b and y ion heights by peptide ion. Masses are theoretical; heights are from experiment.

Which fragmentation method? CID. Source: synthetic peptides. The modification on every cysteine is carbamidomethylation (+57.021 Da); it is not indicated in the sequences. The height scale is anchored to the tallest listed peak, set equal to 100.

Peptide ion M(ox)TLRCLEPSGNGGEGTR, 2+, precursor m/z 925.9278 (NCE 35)
276.167   2 y2
333.188   40 y3
362.174   3 b3
374.173   1 y8^2
417.689   1 y9^2
462.231   3 y4
466.215   3 y10^2
518.276   8 b4
519.252   9 y5
530.736   2 y11^2
552.762   4 b9^2
576.274   10 y6
581.273   12 b10^2
587.278   4 y12^2
638.295   4 b11^2
667.294   4 y13^2
678.306   7 b5
690.317   11 y7
695.316   5 b13^2
745.344   16 y14^2
747.338   15 y8
791.390   18 b6
801.886   15 y15^2
834.370   11 y9
838.872   11 b16^2
852.410   27 y16^2
920.433   6 b7
931.423   100 y10
1017.486   1 b8
1060.465   15 y11
1104.518   3 b9
1173.549   14 y12
1275.582   3 b11
1332.604   8 b12
1333.580   25 y13
1389.625   1 b13
1518.667   16 b14
1575.689   1 b15
1676.737   6 b16
1703.813   1 y16

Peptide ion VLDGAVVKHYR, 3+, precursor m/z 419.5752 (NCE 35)
175.119   1 y1
213.160   7 b2
238.124   1 y3^2
302.172   1 y4^2
328.187   1 b3
338.182   1 y2
385.208   1 b4
401.240   6 y6^2
456.245   1 b5
460.272   1 b9^2
465.269   5 y8^2
475.241   1 y3
522.783   100 y9^2
541.803   1 b10^2
555.314   1 b6
579.325   25 y10^2
603.336   1 y4
654.382   1 b7
702.405   1 y5
782.477   1 b8
801.473   1 y6
929.532   1 y8

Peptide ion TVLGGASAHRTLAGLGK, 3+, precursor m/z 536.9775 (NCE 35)
201.123   13 b2
204.134   1 y2
279.684   1 y6^2
314.207   3 b3
317.218   1 y3
371.229   1 b4
374.240   1 y4
408.259   1 y8^2
428.250   1 b5
445.277   1 y5
475.762   1 b10^2
476.788   1 y9^2
499.287   1 b6
512.307   1 y10^2
526.286   1 b11^2
555.823   2 y11^2
558.361   1 y6
582.828   1 b12^2
586.320   1 b7
591.341   1 y12^2
618.346   1 b13^2
619.852   8 y13^2
646.857   1 b14^2
648.363   28 y14^2
657.357   1 b8
659.409   1 y7
703.399   1 b15^2
704.905   100 y15^2
731.910   1 b16^2
754.439   1 y16^2
794.416   1 b9
815.510   1 y8
1023.606   1 y10

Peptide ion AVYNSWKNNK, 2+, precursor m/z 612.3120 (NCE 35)
261.156   7 y2
334.176   3 b3
345.190   1 y5^2
375.199   12 y3
388.706   2 y6^2
425.216   1 b7^2
445.728   7 y7^2
448.219   2 b4
482.238   1 b8^2
503.294   9 y4
527.259   100 y8^2
535.251   4 b5
539.259   1 b9^2
576.793   7 y9^2
689.373   13 y5
721.330   2 b6
776.405   20 y6
849.425   2 b7
890.448   21 y7
963.468   4 b8
1053.511   19 y8
1077.511   5 b9
1152.580   1 y9

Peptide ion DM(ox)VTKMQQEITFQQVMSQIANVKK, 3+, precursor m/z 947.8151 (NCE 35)
275.208   5 y2
280.182   1 y5^2
296.144   1 b5^2
362.138   8 b3
374.276   7 y3
425.694   3 b7^2
444.269   3 y8^2
463.186   13 b4
488.319   29 y4
489.723   14 b8^2
509.789   11 y9^2
554.244   3 b9^2
559.324   33 y10^2
559.356   33 y5
591.281   6 b5
610.786   6 b10^2
623.353   9 y11^2
661.310   12 b11^2
672.440   30 y6
687.382   10 y12^2
722.321   14 b6
734.844   9 b12^2
760.916   25 y13^2
798.873   25 b13^2
800.499   46 y7
811.440   29 y14^2
850.380   15 b7
862.903   42 b14^2
867.982   34 y15^2
887.531   81 y8
912.437   67 b15^2
932.503   56 y16^2
977.957   13 b16^2
978.438   18 b8
996.533   18 y17^2
1018.571   100 y9
1021.473   13 b17^2
1060.562   25 y18^2
1085.502   17 b18^2
1107.481   23 b9
1117.640   74 y10
1126.082   100 y19^2
1142.045   7 b19^2
1177.563   22 b20^2
1190.130   21 y20^2
1220.565   57 b10
1234.585   10 b21^2
1240.654   67 y21^2
1245.698   41 y11
1284.119   15 b22^2
1290.188   37 y22^2
1321.613   16 b11
1363.706   4 y23^2
1373.757   21 y12
1468.681   17 b12
1520.825   10 y13
1596.740   7 b13
1621.873   9 y14
1724.798   2 b14
1734.957   1 y15
1823.867   5 b15
1864.000   1 y16
1954.907   2 b16

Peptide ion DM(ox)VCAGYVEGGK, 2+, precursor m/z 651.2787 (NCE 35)
204.134   1 y2
261.156   5 y3
263.070   13 b2
355.179   1 y7^2
362.138   11 b3
390.198   9 y4
470.713   1 y9^2
489.267   11 y5
520.247   7 y10^2
522.169   8 b4
593.206   100 b5
593.765   100 y11^2
709.352   27 y7
780.389   22 y8
813.291   10 b7
912.359   10 b8
940.419   46 y9
1039.488   29 y10
1041.402   7 b9
1098.423   1 b10
1155.445   3 b11
1186.523   1 y11

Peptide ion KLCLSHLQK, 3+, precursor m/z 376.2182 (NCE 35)
138.089   1 y2^2
147.113   2 y1
242.186   1 b2
258.154   1 b4^2
263.161   2 y4^2
275.171   1 y2
301.670   1 b5^2
306.677   1 y5^2
363.219   1 y6^2
370.200   100 b6^2
388.255   4 y3
402.217   1 b3
426.742   1 b7^2
443.234   9 y7^2
490.771   5 b8^2
499.776   27 y8^2
515.301   1 b4
525.314   2 y4
602.333   1 b5
612.346   1 y5
725.430   1 y6
739.392   1 b6
852.476   1 b7
885.461   1 y7

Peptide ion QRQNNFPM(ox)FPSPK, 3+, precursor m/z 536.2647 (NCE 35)
166.102   1 y3^2
244.166   1 y2
285.167   1 b2
288.163   1 y5^2
321.159   12 b5^2
331.198   2 y3
394.694   46 b6^2
410.207   45 y7^2
413.226   1 b3
428.250   4 y4
443.220   4 b7^2
483.741   7 y8^2
516.738   2 b8^2
527.268   17 b4
575.319   3 y5
590.272   4 b9^2
638.798   1 b10^2
641.311   11 b5
661.814   1 y11^2
682.314   8 b11^2
722.354   5 y6
739.864   1 y12^2
788.380   15 b6
819.407   100 y7
885.433   1 b7
966.475   4 y8
1032.468   1 b8
1080.518   1 y9

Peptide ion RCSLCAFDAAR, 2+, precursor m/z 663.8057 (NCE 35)
246.156   1 y2
290.148   1 y5^2
317.139   61 b2
317.193   61 y3
339.147   1 b5^2
374.665   1 b6^2
404.171   6 b3
432.220   3 y4
448.199   3 b7^2
462.224   1 y8^2
505.713   2 b8^2
505.740   2 y9^2
517.255   7 b4
541.231   1 b9^2
579.289   3 y5
585.755   1 y10^2
650.326   3 y6
677.286   4 b5
748.323   9 b6
810.356   3 y7
895.391   8 b7
923.440   4 y8
1010.418   100 b8
1010.472   100 y9
1081.455   7 b9
1152.492   12 b10
1170.503   11 y10

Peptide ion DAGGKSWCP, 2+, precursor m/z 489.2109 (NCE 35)
187.071   16 b2
215.108   1 b5^2
244.093   3 b3
258.624   4 b6^2
276.101   15 y2
301.114   6 b4
339.157   11 y5^2
351.664   1 b7^2
367.668   1 y6^2
396.179   8 y7^2
429.209   4 b5
431.679   60 b8^2
431.697   60 y8^2
516.241   5 b6
549.213   9 y4
677.308   8 y5
702.321   14 b7
734.329   8 y6
791.350   40 y7
862.351   100 b8
862.388   100 y8

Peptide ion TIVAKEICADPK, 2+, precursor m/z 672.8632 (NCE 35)
215.139   3 b2
244.166   46 y2
314.207   9 b3
352.176   1 y6^2
359.193   3 y3
378.237   1 b7^2
385.245   5 b4
430.230   7 y4
458.252   6 b8^2
513.340   4 b5
516.263   7 y9^2
551.284   4 b10^2
565.797   19 y10^2
590.260   10 y5
599.810   2 b11^2
622.339   2 y11^2
642.382   18 b6
703.344   7 y6
755.466   5 b7
832.387   14 y7
915.497   3 b8
960.482   10 y8
986.534   5 b9
1031.519   7 y9
1101.561   100 b10
1130.587   4 y10
1198.614   2 b11
1243.672   1 y11

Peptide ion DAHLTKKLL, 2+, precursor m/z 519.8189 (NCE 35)
187.071   1 b2
219.111   1 b4^2
245.186   8 y2
251.192   3 y4^2
324.130   19 b3
358.257   2 y6^2
373.281   8 y3
397.730   14 b7^2
426.787   48 y7^2
437.214   13 b4
454.272   100 b8^2
462.305   48 y8^2
501.376   11 y4
538.262   6 b5
602.424   20 y5
666.357   7 b6
715.508   19 y6
794.452   14 b7
852.567   1 y7
907.536   3 b8
923.604   1 y8